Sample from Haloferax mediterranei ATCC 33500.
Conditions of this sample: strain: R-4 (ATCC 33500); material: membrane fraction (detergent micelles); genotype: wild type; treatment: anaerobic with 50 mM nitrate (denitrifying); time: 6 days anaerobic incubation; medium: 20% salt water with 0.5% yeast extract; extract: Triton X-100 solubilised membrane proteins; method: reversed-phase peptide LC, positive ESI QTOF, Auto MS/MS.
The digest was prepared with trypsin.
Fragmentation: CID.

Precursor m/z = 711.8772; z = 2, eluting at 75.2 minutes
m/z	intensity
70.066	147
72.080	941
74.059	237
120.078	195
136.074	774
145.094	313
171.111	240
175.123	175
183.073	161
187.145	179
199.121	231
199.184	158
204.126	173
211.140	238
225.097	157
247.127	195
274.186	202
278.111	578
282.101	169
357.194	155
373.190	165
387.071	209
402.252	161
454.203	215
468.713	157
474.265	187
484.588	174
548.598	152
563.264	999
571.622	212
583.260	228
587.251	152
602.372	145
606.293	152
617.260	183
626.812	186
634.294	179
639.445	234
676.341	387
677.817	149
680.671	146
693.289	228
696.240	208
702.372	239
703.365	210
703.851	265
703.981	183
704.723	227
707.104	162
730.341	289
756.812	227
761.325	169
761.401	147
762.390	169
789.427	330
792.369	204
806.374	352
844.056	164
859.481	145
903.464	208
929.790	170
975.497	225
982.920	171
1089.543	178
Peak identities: y5 at 563.264 | y6 at 676.341 | y7 at 789.427 | y8 at 975.497 | y9 at 1089.543 | y10++ at 626.812 | b2 at 171.111 | b5 at 634.294 | b5-NH3 at 617.260 | b6-NH3 at 730.341 | immonium P at 70.066 | immonium V at 72.080 | immonium Y at 136.074
Possible peptides:
- VAYNWLLPM(+15.99)GSR (prob. 0.90)
Calculated mass: 1421.7126 Da | Matched intensity: 33% | Protein: Methyltransferase domain-containing protein (C439_06805, M0J3F6) | Taxon: Haloferax mediterranei | Neutral mass: 1421.740 Da